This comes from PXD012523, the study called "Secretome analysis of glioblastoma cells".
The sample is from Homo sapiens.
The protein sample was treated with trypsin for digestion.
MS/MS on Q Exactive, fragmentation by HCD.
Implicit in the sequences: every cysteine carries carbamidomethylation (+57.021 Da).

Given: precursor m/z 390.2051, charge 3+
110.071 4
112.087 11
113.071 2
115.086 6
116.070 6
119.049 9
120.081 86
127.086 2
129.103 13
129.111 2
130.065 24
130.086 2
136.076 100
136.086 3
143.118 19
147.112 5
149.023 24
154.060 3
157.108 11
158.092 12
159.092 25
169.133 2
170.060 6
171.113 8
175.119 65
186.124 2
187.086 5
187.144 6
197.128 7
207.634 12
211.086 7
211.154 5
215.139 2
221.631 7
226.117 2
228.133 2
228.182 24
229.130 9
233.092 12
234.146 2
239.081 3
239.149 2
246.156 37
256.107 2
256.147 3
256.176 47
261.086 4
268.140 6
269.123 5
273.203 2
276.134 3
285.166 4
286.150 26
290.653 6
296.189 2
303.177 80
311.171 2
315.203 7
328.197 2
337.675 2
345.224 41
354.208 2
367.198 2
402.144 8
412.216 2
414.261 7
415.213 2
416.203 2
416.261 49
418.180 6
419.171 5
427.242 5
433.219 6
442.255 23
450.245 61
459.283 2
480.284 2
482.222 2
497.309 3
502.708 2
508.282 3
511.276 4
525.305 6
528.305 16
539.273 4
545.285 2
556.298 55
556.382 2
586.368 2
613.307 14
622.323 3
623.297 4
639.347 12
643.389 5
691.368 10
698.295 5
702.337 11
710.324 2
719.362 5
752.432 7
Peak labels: imm. R-NH3 = 112.087; b2-NH3 2+ = 120.081; imm. Y = 136.076; y1-H2O = 157.108; y1-NH3 = 158.092; imm. W = 159.092; y1 = 175.119; b3 2+ = 221.631; a2 = 228.182; b2-NH3 = 239.149; b2 = 256.176; int(FQ) = 276.134; y2-H2O = 285.166; y2-NH3 = 286.150; y2 = 303.177; a3 = 414.261; y3-NH3 = 433.219; b3 = 442.255; y3 = 450.245; a4 = 528.305; b4-NH3 = 539.273; b4 = 556.298; y4 = 613.307; a5 = 691.368; b5-NH3 = 702.337; y5-NH3 = 710.324; b5 = 719.362
Peptide call: RVWNYFQR
Conf.: confident
Molecular formula: C55H77N17O12
Calculated monoisotopic mass: 1167.5938 Da
Matched intensity: 60%
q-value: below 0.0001
Organism: Homo sapiens
Measured neutral mass: 1167.593 Da